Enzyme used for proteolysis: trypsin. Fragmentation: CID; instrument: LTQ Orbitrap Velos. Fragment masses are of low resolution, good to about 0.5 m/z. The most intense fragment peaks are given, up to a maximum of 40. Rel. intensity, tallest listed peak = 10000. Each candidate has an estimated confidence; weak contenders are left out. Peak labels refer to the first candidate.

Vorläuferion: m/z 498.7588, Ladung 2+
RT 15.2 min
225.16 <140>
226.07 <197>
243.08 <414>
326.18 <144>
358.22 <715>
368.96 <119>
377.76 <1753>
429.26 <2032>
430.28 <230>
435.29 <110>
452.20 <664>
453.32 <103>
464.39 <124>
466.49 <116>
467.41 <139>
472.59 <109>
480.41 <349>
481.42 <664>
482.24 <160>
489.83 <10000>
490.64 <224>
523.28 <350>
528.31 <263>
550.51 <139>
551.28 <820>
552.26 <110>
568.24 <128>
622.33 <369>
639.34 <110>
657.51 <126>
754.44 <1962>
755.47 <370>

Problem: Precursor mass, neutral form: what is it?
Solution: Neutral mass: 995.503 Da; formula: (m/z − 1.00728) × 2.

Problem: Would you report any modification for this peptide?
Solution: Nope.

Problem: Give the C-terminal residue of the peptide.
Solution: Lysine [K].

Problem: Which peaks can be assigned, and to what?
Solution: precursor-H2O++ (489.83) | y4 (429.26) | y7 (754.44) | y7++ (377.76) | b5-NH3 (551.28) | y3 (358.22) | b4-NH3 (452.20) | b2 (243.08) | y7 iso1 (755.47) | b6-NH3 (622.33) | y5 (528.31) | y4 iso1 (430.28) | b5-NH3 iso1 (552.26) | b4-NH3 iso1 (453.32)

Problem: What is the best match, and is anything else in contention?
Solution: QNPEVAPNK
Estimated confidence: almost certain, 99%
Could also be: none in contention